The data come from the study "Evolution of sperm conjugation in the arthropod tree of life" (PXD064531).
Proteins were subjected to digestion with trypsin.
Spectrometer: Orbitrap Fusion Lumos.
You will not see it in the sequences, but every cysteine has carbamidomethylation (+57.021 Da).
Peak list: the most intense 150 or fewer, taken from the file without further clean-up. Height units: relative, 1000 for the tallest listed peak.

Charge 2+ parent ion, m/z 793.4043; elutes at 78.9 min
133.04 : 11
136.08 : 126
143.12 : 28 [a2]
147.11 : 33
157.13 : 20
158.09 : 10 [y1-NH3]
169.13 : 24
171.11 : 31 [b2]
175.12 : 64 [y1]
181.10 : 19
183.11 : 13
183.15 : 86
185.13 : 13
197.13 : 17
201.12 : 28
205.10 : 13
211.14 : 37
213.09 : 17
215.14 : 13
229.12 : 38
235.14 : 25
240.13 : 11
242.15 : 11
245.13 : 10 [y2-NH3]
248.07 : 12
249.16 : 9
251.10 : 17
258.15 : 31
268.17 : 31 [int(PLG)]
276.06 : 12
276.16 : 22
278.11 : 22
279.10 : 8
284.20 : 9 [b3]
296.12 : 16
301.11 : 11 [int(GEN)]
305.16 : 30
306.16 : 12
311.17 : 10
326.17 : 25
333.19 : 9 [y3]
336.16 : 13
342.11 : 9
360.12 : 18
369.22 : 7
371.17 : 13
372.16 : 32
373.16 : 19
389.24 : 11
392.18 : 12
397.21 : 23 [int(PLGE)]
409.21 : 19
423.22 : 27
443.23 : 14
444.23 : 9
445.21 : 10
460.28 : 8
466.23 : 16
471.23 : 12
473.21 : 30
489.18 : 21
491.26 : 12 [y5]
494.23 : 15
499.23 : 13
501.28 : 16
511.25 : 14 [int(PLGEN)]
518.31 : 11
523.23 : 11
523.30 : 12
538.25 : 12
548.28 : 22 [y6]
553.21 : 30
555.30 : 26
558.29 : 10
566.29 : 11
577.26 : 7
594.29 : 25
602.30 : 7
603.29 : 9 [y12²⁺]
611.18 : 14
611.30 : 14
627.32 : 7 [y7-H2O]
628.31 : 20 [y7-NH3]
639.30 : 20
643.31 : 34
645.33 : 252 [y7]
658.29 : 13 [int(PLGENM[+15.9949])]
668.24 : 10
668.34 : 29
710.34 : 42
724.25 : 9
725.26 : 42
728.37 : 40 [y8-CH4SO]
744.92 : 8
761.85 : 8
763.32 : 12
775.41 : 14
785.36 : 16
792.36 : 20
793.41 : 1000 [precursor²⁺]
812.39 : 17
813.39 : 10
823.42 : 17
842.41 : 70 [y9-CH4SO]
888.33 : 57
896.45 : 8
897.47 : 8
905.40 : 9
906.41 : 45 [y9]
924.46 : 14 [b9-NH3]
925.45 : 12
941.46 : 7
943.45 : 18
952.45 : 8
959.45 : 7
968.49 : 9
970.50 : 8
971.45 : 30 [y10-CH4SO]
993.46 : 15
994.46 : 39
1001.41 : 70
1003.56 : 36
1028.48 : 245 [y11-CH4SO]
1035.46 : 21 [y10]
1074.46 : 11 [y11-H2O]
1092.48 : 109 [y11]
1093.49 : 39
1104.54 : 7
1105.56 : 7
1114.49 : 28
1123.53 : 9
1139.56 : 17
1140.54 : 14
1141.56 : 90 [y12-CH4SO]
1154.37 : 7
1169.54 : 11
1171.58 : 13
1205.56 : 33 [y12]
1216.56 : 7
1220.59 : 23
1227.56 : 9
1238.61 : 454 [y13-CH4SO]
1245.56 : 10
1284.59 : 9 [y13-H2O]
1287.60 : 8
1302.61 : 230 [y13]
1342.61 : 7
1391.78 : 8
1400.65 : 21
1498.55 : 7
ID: GLIPLGENM[+15.9949]PGGTASR, high
Modifications: oxidation on M9
Molecular formula: C66H112N20O23S
Precursor mass error: +0.7 ppm
Explained intensity: 58%
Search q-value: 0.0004
Neutral mass: 1584.794 Da